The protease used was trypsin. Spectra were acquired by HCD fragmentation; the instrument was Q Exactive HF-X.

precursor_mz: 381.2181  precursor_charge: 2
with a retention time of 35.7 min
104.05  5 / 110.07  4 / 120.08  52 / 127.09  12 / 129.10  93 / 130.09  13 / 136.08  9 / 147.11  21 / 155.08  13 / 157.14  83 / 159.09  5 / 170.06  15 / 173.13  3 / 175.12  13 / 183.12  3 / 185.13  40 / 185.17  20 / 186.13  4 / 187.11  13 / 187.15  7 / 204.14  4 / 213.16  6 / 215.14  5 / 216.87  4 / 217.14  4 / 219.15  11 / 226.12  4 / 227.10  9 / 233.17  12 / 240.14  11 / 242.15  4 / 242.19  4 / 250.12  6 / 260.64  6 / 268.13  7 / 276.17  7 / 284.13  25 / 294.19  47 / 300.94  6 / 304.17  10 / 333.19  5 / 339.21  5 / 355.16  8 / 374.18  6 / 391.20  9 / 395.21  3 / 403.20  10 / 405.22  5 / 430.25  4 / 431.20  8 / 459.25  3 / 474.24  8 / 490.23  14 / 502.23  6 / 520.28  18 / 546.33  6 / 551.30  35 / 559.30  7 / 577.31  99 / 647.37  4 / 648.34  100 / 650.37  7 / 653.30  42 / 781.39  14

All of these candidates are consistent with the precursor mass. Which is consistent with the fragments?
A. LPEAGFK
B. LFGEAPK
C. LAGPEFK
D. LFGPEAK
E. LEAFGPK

Best fit: C

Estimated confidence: 0.99
Identified fragments: 120.08 (imm(F)), 127.09 (int. GP-CO), 129.10 (y1-H2O), 130.09 (y1-NH3), 147.11 (y1), 155.08 (int. GP), 157.14 (a2), 185.13 (b2), 226.12 (int. AGP), 227.10 (int. PE), 242.15 (b3), 260.64 (y4²⁺), 276.17 (y2-H2O), 284.13 (int. GPE), 294.19 (y2), 339.21 (b4), 355.16 (int. AGPE), 374.18 (int. PEF), 405.22 (y3-H2O), 520.28 (y4), 559.30 (y5-H2O), 577.31 (y5), 648.34 (y6)